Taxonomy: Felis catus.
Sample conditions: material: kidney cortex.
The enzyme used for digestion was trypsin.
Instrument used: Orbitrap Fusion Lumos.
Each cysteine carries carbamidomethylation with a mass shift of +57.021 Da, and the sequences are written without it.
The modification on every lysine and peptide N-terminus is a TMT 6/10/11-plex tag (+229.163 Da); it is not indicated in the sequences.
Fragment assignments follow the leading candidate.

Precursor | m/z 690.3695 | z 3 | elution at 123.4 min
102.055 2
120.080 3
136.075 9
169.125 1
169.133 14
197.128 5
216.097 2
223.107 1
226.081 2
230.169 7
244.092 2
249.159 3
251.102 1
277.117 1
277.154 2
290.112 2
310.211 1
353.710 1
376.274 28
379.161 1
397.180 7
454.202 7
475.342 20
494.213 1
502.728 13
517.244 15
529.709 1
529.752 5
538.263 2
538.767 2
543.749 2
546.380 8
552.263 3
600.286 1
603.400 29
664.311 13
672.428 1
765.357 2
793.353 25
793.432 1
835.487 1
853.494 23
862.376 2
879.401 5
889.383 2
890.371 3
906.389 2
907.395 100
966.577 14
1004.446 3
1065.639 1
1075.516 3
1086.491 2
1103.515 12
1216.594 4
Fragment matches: 376.274 is y_1 | 475.342 is y_2 | 546.380 is y_3 | 603.400 is y_4 | 853.494 is y_6 | 966.577 is y_7 | 1065.639 is y_8 | 517.244 is b_3 | 664.311 is b_4 | 793.353 is b_5 | 907.395 is b_6 | 1004.446 is b_7 | 1103.515 is b_8 | 1216.594 is b_9 | 835.487 is y_6-H2O | 889.383 is b_6-H2O | 890.371 is b_6-NH3 | 1086.491 is b_8-NH3 | 765.357 is a_5 | 879.401 is a_6 | 1075.516 is a_8 | 169.133 is int(PV-CO) | 197.128 is int(PV) | 216.097 is int(SGA) | 223.107 is int(YS-CO) | 226.081 is int(EN-H2O) | 244.092 is int(EN) | 249.159 is int(LY-CO) | 251.102 is int(YS) | 277.117 is int(FE) | 277.154 is int(LY) | 310.211 is int(PVL) | 379.161 is int(YSGA) | 102.055 is E immonium | 120.080 is F immonium | 136.075 is Y immonium | 230.169 is cleaved tag
Peptide call: DGDFENPVLYSGAVK
Assignment confidence: 99%
Formula: C88[13C]8H147N19[15N]2O29
Theoretical neutral mass: 2068.0883 Da
Intensity explained: 87%
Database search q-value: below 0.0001
Species: Felis catus
Observed mass: 2068.087 Da
Residues the ladder does not order: D1-D3, Y10-S11